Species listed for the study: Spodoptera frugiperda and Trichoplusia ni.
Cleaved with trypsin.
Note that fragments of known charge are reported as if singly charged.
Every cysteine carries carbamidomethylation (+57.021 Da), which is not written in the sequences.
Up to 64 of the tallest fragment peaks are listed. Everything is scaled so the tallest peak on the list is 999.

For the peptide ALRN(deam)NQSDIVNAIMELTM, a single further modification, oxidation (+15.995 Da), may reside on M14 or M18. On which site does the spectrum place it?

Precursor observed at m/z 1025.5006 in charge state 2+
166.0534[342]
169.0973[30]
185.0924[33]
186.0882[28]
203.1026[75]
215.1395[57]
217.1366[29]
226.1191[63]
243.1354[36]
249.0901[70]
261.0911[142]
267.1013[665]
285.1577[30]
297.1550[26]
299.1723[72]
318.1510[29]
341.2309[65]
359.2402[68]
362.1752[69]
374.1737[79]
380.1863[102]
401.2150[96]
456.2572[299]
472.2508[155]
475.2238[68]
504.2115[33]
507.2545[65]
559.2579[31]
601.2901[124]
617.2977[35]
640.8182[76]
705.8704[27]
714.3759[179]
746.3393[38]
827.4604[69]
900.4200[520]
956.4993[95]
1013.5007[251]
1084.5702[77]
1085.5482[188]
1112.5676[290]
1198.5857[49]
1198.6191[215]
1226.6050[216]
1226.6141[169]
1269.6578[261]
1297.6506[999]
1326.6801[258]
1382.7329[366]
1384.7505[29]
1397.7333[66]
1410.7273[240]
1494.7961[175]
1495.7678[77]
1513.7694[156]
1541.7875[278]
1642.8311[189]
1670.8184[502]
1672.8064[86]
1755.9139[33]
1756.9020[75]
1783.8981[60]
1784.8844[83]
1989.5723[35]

M18 is the modified position, so the peptide reads ALRN(deam)NQSDIVNAIMELTM(ox). Agreement with y1 at 166.0534, y2 at 267.1013 and b15 at 1670.8184 is found for M18 but not for M14.

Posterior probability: 85%
Other possibilities: ALRNN(deam)QSDIVNAIMELTM(ox) - 10%
Fragment assignments, taking the likeliest candidate:
- y1, 166.0534
- int. NA, 186.0882
- y2-CH4SO, 203.1026
- int. LT, 215.1395
- int. EL, 243.1354
- y2-H2O, 249.0901
- int. ME, 261.0911
- y2, 267.1013
- int. VNA, 285.1577
- int. NAI, 299.1723
- b3, 341.2309
- y3-H2O, 362.1752
- int. IME, 374.1737
- y3, 380.1863
- b4, 456.2572
- int. MELT, 475.2238
- b9++, 507.2545
- b12-NH3++, 640.8182
- b13++, 705.8704
- b8, 900.4200
- b9, 1013.5007
- a10, 1084.5702
- b10, 1112.5676
- a11, 1198.6191
- b11, 1226.6141
- a12, 1269.6578
- b12, 1297.6506
- a13, 1382.7329
- b13, 1410.7273
- b14, 1541.7875
- a15, 1642.8311
- b15, 1670.8184
- a16, 1755.9139
- b16, 1783.8981